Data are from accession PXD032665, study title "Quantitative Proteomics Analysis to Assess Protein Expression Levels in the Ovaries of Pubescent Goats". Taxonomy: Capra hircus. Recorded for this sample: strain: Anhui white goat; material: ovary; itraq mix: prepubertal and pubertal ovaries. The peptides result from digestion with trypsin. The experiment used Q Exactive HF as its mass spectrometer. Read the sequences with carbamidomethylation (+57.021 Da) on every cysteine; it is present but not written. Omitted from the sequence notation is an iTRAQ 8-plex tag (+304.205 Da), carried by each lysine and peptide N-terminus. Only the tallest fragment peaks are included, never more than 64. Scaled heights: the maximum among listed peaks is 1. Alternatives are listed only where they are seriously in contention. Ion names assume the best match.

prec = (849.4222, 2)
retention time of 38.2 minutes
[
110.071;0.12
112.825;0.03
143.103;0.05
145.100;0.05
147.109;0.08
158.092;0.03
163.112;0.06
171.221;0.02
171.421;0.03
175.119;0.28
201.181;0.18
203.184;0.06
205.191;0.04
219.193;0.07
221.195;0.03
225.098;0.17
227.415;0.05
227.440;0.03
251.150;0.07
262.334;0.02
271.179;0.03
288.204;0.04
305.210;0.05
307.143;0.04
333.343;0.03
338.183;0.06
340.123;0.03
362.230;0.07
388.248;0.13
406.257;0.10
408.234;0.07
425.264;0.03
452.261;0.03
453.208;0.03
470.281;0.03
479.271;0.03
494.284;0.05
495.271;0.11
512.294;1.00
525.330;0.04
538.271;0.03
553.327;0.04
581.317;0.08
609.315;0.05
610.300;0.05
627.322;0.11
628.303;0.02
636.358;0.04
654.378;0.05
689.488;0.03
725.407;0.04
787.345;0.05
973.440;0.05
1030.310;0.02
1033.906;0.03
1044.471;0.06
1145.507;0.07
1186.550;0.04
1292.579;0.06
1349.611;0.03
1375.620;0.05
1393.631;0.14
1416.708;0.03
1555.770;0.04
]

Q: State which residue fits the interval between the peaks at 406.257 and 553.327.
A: That is a gap of 147.070, so it matches phenylalanine (F) (residue mass 147.068).

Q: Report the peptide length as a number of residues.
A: 11 residues.

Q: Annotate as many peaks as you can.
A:
175.119,y1 +R
288.204,y2 +L
425.264,y3 +H
512.294,y4 +S
627.322,y5 +N(deam)
787.345,y6 +C
973.440,y7 +W
1044.471,y8 +A
1145.507,y9 +T
1292.579,y10 +F
406.257,b1 +T
553.327,b2 +F
654.378,b3 +T
725.407,b4 +A
1186.550,b7 +WCN(deam)
158.092,y1-NH3
271.179,y2-NH3
408.234,y3-NH3
494.284,y4-H2O
495.271,y4-NH3
609.315,y5-H2O
610.300,y5-NH3
636.358,b3-H2O
1393.631,b9-NH3
525.330,a2
225.098,int SH
251.150,int HL
338.183,int SHL
340.123,int N(deam)SH
453.208,int N(deam)SHL
110.071,immonium H
305.210,tag ion

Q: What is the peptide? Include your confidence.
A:
1) TFTAWCN(deam)SHLR	99%

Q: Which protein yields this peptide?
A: Actinin alpha 4 (ACTN4, A0A452E7A9), residues 55 to 65 (not unique: other genes encoding it, 6).

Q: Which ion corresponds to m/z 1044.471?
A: The ion y8 accounts for m/z 1044.471: the last 8 residues (AWCNSHLR), charge 1+.

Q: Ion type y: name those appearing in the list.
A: y1, y2, y3, y4, y5, y6, y7, y8, y9 and y10.